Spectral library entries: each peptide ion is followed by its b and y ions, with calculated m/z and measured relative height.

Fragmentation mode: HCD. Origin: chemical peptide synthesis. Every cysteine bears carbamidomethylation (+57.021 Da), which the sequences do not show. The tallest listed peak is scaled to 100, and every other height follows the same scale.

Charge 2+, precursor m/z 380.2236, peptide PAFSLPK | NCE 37
147.113 21 y1
169.097 30 b2
244.166 100 y2
316.166 9 b3
357.250 6 y3
403.198 11 b4
444.282 4 y4
516.282 1 b5
591.350 5 y5
662.387 8 y6

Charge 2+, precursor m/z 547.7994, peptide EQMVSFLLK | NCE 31
147.113 16 y1
258.108 22 b2
260.197 25 y2
353.729 1 y6++
373.281 15 y3
389.149 3 b3
488.217 1 b4
520.349 16 y4
607.381 100 y5
706.450 55 y6
837.490 66 y7
965.549 1 y8

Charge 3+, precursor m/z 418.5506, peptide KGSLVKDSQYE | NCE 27
137.081 7 b3++
148.060 100 y1
186.124 5 b2
273.156 5 b3
311.124 27 y2
364.719 4 b7++
386.240 24 b4
408.235 13 b8++
472.264 12 b9++
485.308 45 b5
553.796 4 b10++
613.403 3 b6
728.430 4 b7
769.336 2 y6
815.462 2 b8
943.521 2 b9

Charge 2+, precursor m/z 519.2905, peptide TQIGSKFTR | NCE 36
175.119 13 y1
230.114 75 b2
276.167 6 y2
276.169 6 y4++
319.685 1 y5++
343.198 1 b3
348.195 9 y6++
404.737 12 y7++
423.235 14 y3
551.330 9 y4
638.362 12 y5
695.383 100 y6
762.414 1 b7
808.468 95 y7
936.526 1 y8

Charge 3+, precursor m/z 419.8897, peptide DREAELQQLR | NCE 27
175.119 17 y1
201.093 1 b3++
208.634 1 y3++
236.611 1 b4++
272.135 3 b2
272.664 3 y4++
288.203 17 y2
301.132 6 b5++
329.206 4 y5++
357.674 4 b6++
401.178 8 b3
416.262 64 y3
421.704 1 b7++
472.215 29 b4
485.733 1 b8++
544.320 55 y4
601.258 100 b5
657.404 10 y5
714.342 21 b6
786.447 1 y6
842.400 3 b7
970.459 1 b8